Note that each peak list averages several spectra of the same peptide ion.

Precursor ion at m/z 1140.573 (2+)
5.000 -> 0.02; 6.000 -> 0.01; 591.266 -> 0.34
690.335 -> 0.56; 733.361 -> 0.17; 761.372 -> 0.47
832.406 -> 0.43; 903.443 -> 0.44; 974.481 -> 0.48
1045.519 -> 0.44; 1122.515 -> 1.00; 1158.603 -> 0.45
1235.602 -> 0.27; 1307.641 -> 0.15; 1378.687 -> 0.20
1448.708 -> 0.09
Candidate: LGEGAYVAAAAALPYEDAEGLTK
Estimated confidence: 90%
Modified residues: none
Calculated mass: 2279.1321 Da
Bonds covered: 9 of 22
Fragment matches:
733.361,y7+
1122.515,y10+ +PYE
1235.602,y11+ +L
1448.708,y14+ +AAA
591.266,b6+
690.335,b7+ +V
761.372,b8+ +A
832.406,b9+ +A
903.443,b10+ +A
974.481,b11+ +A
1045.519,b12+ +A
1158.603,b13+ +L

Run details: Organism of origin: Zea mays. Frag. method: CID.